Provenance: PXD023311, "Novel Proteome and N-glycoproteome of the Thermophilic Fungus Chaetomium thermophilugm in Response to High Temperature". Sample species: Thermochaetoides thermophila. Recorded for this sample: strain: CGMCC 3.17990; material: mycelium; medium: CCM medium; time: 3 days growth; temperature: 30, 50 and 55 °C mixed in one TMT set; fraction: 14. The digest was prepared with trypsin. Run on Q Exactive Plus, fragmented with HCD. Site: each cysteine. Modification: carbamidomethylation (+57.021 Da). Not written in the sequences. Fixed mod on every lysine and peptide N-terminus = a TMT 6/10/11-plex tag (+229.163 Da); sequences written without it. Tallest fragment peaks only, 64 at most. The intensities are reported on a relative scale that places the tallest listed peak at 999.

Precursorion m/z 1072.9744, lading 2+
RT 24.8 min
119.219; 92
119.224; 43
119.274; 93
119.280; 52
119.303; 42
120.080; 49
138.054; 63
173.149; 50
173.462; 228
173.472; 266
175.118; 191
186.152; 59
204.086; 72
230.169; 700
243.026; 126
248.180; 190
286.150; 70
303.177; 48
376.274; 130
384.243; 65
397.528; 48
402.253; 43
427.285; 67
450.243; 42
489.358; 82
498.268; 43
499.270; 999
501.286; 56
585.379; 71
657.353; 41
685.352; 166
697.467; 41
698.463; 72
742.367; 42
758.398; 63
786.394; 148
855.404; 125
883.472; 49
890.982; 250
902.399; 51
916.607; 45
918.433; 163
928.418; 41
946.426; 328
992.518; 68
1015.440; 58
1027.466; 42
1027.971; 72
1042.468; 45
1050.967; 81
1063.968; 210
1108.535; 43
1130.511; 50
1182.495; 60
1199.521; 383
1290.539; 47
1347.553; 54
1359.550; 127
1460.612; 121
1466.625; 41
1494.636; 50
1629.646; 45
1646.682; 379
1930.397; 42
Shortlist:
1. PGDWTCPSCGFSNFQR, 99%
Modifications: only the fixed ones
Chemical formula: C90[13C]4H134N25[15N]O28S2
Error: -3.0 ppm
Share of listed intensity explained: 63%
Bonds covered: 12 of 15
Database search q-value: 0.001
From protein: Putative asparagine-rich protein (CTHT_0028470, G0S7Q7)
Organism: Chaetomium thermophilum
Neutral mass: 2143.934 Da
Fragment matches:
499.270,b3
230.169,tag ion
1199.521,y10
1646.682,y13
946.426,b6
1063.968,precursor-H2O++
175.118,y1
685.352,b4
918.433,a6
786.394,b5
1359.550,y11
855.404,y7
1460.612,y12
286.150,y2-NH3
384.243,b2
758.398,a5
1182.495,y10-NH3
1015.440,y8
1347.553,b10
1130.511,b8
1494.636,b11
120.080,immonium F
303.177,y2
1290.539,b9
1629.646,y13-NH3
450.243,y3
1466.625,a11
657.353,a4
928.418,b6-H2O